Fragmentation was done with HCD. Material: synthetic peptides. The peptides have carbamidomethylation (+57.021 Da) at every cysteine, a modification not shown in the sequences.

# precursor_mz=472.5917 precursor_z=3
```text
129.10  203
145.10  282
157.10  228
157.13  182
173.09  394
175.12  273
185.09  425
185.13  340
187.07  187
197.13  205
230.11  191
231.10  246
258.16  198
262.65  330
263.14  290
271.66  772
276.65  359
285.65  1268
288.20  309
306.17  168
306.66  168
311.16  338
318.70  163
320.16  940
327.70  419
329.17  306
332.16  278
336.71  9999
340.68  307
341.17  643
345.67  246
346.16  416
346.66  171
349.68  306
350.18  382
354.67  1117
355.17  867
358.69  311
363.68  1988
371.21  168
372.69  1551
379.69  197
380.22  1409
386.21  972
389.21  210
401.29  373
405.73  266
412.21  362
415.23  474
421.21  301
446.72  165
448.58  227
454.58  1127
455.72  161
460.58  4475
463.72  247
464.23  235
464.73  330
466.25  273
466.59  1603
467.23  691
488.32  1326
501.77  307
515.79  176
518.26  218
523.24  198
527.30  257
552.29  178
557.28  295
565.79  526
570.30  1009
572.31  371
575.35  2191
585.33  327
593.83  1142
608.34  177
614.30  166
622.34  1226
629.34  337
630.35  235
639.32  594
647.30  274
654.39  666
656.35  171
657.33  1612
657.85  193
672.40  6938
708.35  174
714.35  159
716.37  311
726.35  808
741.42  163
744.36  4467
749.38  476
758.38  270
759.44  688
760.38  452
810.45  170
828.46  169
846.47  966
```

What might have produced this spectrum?
TRQPSSSPSSIIR
Conf.: 99%

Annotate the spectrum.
{"int PS-CO": 157.10, "y1": 175.12, "int PS": 185.09, "b2": 258.16, "b5-H2O++": 276.65, "b5++": 285.65, "y2": 288.20, "b6-H2O++": 320.16, "y6-H2O++": 327.70, "b6++": 329.17, "y6++": 336.71, "b7-H2O++": 363.68, "y7-H2O++": 371.21, "b7++": 372.69, "y7++": 380.22, "b3": 386.21, "y3": 401.29, "b8-H2O++": 412.21, "y8-NH3++": 415.23, "b8++": 421.21, "b9-H2O++": 455.72, "b9++": 464.73, "prec-H2O+++": 466.59, "y4": 488.32, "b5-H2O": 552.29, "b5": 570.30, "y5": 575.35, "a6": 629.34, "b6-H2O": 639.32, "y6-H2O": 654.39, "b6": 657.33, "y6": 672.40, "b7-H2O": 726.35, "y7-H2O": 741.42, "b7": 744.36, "y7": 759.44, "y8-H2O": 828.46, "y8": 846.47}

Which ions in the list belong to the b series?
b2, b3, b5, b6, b7, b8 and b9.